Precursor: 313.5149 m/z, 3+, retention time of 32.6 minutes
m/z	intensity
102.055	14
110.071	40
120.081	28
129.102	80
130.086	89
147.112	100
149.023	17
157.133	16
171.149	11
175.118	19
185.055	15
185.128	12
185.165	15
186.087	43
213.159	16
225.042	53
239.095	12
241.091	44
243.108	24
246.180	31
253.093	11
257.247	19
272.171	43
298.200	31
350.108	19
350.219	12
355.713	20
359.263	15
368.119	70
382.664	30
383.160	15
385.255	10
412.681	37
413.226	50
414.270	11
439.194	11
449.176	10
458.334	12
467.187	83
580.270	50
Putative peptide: IDDHVIVK
Match confidence: confident
Precursor mass error: -0.4 ppm
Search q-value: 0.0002
Protein match: Alpha-amylase (AXG93_3911s1400, A0A176W325)
Taxon: Marchantia polymorpha
Marked peaks: 147.112 (y_1) | 246.180 (y_2) | 359.263 (y_3) | 458.334 (y_4) | 298.200 (y_5(2+)) | 355.713 (y_6(2+)) | 413.226 (y_7(2+)) | 580.270 (b_5) | 129.102 (y_1-18) | 130.086 (y_1-17) | 350.219 (int(HVI)) | 368.119 (int(DDH)) | 467.187 (int(DDHV)) | 110.071 (immonium H)

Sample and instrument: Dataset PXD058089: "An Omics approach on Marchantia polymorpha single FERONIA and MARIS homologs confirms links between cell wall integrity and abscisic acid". The sample comes from Marchantia polymorpha. Sample details: run type: fraction series; material: thallus with rhizoids; pooled conditions: Tak-1, Tak-2, Mpfer-1, Mpmri-1; extract: strong cation exchange fractionation; fraction: SCX fraction 6. Proteins were proteolysed with trypsin. Measured on Q Exactive Plus (HCD).